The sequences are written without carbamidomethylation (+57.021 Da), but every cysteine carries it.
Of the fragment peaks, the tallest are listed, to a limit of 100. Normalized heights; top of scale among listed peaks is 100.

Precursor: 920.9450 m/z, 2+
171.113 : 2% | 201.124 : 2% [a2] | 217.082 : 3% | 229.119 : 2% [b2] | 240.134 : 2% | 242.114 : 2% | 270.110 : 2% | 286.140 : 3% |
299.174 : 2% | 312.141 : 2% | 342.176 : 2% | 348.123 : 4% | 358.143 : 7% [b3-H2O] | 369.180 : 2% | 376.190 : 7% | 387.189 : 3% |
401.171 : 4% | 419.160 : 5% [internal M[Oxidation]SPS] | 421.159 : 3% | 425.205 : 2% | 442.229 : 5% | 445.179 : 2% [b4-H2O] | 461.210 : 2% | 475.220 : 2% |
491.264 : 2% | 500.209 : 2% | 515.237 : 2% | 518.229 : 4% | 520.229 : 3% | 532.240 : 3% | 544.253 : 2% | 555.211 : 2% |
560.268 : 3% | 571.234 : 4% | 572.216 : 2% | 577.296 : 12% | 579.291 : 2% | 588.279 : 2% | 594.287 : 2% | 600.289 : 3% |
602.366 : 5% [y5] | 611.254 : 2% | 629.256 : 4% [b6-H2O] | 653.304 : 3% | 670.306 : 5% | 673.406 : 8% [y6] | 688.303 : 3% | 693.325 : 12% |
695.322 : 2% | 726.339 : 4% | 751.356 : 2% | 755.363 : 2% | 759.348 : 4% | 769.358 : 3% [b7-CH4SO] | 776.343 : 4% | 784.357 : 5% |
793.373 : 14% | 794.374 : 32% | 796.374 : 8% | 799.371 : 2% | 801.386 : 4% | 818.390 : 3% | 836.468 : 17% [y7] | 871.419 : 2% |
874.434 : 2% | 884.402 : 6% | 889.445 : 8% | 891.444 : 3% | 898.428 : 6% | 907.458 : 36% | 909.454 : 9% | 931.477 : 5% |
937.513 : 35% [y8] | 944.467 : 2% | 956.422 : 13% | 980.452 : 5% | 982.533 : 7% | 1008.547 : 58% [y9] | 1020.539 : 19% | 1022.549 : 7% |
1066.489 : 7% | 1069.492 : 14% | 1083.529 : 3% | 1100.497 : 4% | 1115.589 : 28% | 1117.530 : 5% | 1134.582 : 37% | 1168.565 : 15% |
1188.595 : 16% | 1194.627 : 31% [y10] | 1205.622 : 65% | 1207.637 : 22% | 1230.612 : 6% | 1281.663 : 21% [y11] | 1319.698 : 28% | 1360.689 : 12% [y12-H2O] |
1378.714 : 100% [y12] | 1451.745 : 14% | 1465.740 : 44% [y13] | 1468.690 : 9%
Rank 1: EVM[Oxidation]SPSWATYASQVIR (prob. 0.90)
PTMs: oxidation on M3 | Elemental formula: C81H125N21O26S | Calculated mass: 1839.8825 Da | Precursor mass error: -3.8 ppm | Explained intensity: 37% | Source protein: Serine hydroxymethyltransferase (BN1205_063010, B9Q6U0)

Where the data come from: Species listed for the study: Homo sapiens and Toxoplasma gondii RH. Experimental condition: strain: RH AP2XII-1 mAID / AP2XI-2 mAID; material: infected human foreskin fibroblast cells; genotype: AP2XII-1 and AP2XI-2 conditional double knockdown (auxin-inducible degron); treatment: indole-3-acetic acid (AP2 depletion); time: 48 h; medium: DMEM with 10% fetal bovine serum. The digesting enzyme was trypsin. The instrument was Q Exactive HF.